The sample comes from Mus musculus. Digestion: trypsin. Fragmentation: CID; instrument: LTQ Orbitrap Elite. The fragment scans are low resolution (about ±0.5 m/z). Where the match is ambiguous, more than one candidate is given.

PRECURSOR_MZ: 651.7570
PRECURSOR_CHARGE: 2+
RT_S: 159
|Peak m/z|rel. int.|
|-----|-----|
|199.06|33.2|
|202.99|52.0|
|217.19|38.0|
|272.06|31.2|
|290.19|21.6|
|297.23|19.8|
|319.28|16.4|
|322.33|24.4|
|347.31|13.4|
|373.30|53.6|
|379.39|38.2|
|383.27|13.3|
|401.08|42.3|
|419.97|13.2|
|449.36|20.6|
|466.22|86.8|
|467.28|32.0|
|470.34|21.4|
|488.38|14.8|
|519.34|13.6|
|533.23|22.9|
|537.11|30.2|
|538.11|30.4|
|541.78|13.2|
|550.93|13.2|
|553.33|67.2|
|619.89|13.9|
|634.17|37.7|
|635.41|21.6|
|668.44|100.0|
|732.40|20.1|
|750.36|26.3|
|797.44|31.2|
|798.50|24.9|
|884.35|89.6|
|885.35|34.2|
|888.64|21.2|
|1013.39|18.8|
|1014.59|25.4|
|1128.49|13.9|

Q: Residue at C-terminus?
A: The residue is arginine (R).

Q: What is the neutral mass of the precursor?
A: 1301.499 Da; that is (m/z − 1.00728) times 2.

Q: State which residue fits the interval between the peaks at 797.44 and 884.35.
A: It works out to 86.91, which fits serine (S) (residue mass 87.03).

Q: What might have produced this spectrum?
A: SDSESEDSSGFR (confidence 99%)

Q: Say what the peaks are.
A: 202.99: b2+; 272.06: b3-H2O+; 290.19: b3+; 322.33: y2+; 379.39: y3+; 401.08: b4-H2O+; 449.36: y4-NH3+; 466.22: y4+; 467.28: y4+ M+1; 488.38: b5-H2O+; 541.78: y10-H2O++; 550.93: y10++; 553.33: y5+; 668.44: y6+; 732.40: b7-H2O+; 750.36: b7+; 797.44: y7+; 884.35: y8+; 885.35: y8+ M+1; 1013.39: y9+; 1128.49: b11+

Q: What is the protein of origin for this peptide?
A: Cylicin-1 (Cylc1, A0A1B0GR13), residues 534 to 545.

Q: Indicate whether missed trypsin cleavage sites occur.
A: Zero.